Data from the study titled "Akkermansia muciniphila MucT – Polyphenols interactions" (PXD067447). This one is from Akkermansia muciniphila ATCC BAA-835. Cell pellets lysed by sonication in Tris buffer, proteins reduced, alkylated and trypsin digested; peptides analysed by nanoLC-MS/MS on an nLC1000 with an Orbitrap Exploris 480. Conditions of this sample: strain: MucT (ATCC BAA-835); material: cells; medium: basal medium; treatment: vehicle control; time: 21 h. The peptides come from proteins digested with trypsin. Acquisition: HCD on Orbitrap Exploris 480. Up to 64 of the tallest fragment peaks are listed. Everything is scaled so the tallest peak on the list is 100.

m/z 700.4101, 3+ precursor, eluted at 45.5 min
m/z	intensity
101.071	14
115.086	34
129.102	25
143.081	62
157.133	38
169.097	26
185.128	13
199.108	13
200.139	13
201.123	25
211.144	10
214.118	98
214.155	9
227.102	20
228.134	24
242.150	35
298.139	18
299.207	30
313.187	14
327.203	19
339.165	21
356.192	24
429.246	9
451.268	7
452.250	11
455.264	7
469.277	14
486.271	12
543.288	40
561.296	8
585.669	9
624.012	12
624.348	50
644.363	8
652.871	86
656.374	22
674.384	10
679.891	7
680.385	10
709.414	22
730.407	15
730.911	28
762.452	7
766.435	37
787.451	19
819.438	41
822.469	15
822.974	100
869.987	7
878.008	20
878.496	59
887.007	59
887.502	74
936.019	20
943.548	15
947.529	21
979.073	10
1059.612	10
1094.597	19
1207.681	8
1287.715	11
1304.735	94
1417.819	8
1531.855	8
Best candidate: AAAIQLNLPLFKYLGGPNAK
Chance of being right: 0.90
Precursor mass error: +6.9 ppm
Intensity explained: 78%
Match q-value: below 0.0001
Annotated peaks:
429.25: y4
486.27: y5
543.29: y6
656.37: y7
819.44: y8
947.53: y9
1094.60: y10
1207.68: y11
1304.74: y12
652.87: y12(2+)
1417.82: y13
709.41: y13(2+)
1531.86: y14
766.44: y14(2+)
822.97: y15(2+)
887.01: y16(2+)
943.55: y17(2+)
979.07: y18(2+)
143.08: b2
214.12: b3
327.20: b4
455.26: b5
129.10: y1-H2O
200.14: y2-H2O
201.12: y2-NH3
1287.72: y12-NH3
644.36: y12-NH3(2+)
878.50: y16-NH3(2+)
115.09: a2
299.21: a4
157.13: int. AI-CO
185.13: int. AI
211.14: int. LP
214.16: int. IQ-CO
228.13: int. LN
242.15: int. IQ
313.19: int. AIQ
356.19: int. QLN
469.28: int. IQLN
762.45: int. PLFKYL
101.07: immonium Q
887.50: y16(2+) iso1